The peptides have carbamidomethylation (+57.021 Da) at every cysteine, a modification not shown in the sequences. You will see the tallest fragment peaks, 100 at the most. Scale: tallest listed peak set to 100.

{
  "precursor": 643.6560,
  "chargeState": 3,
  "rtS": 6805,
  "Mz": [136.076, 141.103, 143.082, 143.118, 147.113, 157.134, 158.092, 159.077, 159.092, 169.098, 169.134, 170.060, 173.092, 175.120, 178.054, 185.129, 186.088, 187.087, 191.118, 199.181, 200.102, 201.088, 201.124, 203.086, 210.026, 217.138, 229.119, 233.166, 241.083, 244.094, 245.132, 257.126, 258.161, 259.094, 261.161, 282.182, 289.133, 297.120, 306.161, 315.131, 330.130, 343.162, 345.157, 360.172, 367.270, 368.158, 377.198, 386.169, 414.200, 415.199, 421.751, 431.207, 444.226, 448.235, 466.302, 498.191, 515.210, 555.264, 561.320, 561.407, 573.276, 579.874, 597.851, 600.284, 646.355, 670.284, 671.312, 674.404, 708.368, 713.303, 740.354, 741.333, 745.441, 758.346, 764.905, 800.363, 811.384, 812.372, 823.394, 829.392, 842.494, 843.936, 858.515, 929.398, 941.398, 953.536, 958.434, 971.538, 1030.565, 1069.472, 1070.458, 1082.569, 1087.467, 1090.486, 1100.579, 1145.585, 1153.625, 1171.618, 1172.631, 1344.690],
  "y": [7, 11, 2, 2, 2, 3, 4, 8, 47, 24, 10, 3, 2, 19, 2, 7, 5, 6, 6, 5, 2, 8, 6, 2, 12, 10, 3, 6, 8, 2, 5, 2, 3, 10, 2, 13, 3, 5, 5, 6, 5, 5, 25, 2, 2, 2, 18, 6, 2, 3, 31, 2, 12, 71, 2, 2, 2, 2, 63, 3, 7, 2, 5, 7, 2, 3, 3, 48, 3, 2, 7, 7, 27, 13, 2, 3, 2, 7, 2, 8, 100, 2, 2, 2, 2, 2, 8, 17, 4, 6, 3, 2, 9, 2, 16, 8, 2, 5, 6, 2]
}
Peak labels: 141.10 internal PA-CO, 143.08 internal AA, 157.13 internal AL-CO, 158.09 y1-NH3, 159.08 b2, 159.09 imm W, 169.10 internal PA, 173.09 internal AE-CO, 175.12 y1, 185.13 internal AL, 186.09 internal NA, 201.09 internal AE, 201.12 internal VE-CO, 203.09 internal AM, 229.12 internal VE, 241.08 internal EE-H2O, 244.09 internal EN, 257.13 internal NAA, 259.09 internal EE, 282.18 internal PAL, 289.13 y2-NH3, 297.12 internal ENA-H2O, 306.16 y2, 315.13 internal ENA, 330.13 internal AEE, 343.16 internal VEN, 345.16 b3, 360.17 y3-NH3, 377.20 y3, 386.17 internal ENAA, 414.20 internal VENA, 415.20 internal WVE, 421.75 y8++, 431.21 y4-NH3, 444.23 b4, 448.24 y4, 466.30 internal PALIA, 555.26 b5-H2O, 561.32 y5, 670.28 b6-NH3, 674.40 y6, 745.44 y7, 758.35 b7, 811.38 b8-H2O, 829.39 b8, 842.49 y8, 941.40 b9-NH3, 953.54 y9-H2O, 958.43 b9, 971.54 y9, 1069.47 b10-H2O, 1082.57 y10-H2O, 1087.47 b10, 1100.58 y10, 1171.62 y11
Leading candidate: SAWVENAAEEPALIAAMR, probability 0.99
PTMs: none
Formula: C84H133N23O27S
Calculated monoisotopic mass: 1927.9462 Da
Error: -0.0 ppm
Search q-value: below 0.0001
Precursor neutral mass: 1927.946 Da

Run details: The proteins underwent trypsin digestion. MS/MS acquired on Q Exactive.